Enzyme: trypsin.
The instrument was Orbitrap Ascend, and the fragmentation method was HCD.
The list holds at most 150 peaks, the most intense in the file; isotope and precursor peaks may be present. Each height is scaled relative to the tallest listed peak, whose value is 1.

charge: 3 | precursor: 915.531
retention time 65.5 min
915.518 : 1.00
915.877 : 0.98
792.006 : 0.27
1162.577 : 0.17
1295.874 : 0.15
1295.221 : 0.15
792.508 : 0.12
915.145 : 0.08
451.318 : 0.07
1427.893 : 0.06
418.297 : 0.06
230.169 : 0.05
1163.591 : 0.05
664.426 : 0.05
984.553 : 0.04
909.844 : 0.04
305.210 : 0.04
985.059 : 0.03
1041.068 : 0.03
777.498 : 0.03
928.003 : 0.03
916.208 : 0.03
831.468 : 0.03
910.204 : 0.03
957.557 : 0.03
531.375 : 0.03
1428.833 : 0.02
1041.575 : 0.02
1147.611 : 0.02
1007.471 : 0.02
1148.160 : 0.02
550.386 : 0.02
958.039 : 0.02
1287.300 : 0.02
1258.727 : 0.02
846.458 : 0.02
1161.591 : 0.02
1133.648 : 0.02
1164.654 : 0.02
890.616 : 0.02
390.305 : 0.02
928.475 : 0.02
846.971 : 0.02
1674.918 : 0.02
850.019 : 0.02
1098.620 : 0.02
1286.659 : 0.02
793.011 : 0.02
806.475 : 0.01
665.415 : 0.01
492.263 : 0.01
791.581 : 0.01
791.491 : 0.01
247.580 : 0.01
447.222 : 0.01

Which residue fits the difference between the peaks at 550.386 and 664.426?
A difference of 114.040 is observed; it matches asparagine (N), residue mass 114.043.

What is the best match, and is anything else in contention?
  [+304.2071]-IINADSEDPK[+304.2071]YIINVK[+304.2071], probability 0.99

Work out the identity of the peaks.
305.210 tag ion, 390.305 a1, 418.297 b1, 451.318 y1, 531.375 b2, 550.386 y2, 664.426 y3, 792.006 y8++, 792.508 y8++ isotope, 793.011 y8++ 2nd isotope, 928.003 b11++, 957.557 y11++, 984.553 b12++, 985.059 b12++ isotope, 1162.577 b8, 1674.918 b10-NH3

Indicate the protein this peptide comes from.
26S proteasome regulatory subunit 7 (PSMC2, P35998, Homo sapiens), residues 101 to 116.

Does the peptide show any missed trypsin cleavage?
It contains 1, located after K10.